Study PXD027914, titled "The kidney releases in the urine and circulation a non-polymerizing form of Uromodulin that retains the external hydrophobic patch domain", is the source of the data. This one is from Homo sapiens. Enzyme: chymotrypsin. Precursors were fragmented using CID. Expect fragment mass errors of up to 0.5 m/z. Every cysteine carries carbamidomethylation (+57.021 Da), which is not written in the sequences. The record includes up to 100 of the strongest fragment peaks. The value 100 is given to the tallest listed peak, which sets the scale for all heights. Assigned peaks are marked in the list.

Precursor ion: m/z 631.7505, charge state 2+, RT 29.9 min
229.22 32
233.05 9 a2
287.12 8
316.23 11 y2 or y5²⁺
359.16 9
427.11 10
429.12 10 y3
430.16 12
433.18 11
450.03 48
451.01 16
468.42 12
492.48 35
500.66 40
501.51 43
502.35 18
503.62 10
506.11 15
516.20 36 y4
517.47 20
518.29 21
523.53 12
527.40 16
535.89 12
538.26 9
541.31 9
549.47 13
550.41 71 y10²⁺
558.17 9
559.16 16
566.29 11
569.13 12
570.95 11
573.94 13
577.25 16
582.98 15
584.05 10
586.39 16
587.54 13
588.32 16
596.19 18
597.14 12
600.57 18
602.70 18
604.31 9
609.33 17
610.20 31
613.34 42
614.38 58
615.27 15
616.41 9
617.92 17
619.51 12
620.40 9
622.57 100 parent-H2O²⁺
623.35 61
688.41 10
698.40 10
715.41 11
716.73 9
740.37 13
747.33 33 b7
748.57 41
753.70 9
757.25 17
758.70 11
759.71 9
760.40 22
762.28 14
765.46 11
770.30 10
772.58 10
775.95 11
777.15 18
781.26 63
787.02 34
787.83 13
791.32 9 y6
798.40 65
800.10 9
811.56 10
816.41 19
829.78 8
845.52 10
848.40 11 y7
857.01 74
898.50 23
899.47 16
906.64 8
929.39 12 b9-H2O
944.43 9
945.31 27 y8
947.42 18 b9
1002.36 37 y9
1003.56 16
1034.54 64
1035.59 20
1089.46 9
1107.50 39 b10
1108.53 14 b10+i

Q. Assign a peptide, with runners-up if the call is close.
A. YPGPGCDSLCH
Conf.: very strong

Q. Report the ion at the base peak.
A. Assignment for m/z 622.57: parent-H2O²⁺, i.e. the whole peptide after loss of water.

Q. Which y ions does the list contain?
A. y3, y4, y6, y7, y8, y9 and y10.

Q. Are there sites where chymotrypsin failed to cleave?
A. 1; cleavage was missed after L9.

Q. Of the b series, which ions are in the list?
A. b7, b9 and b10.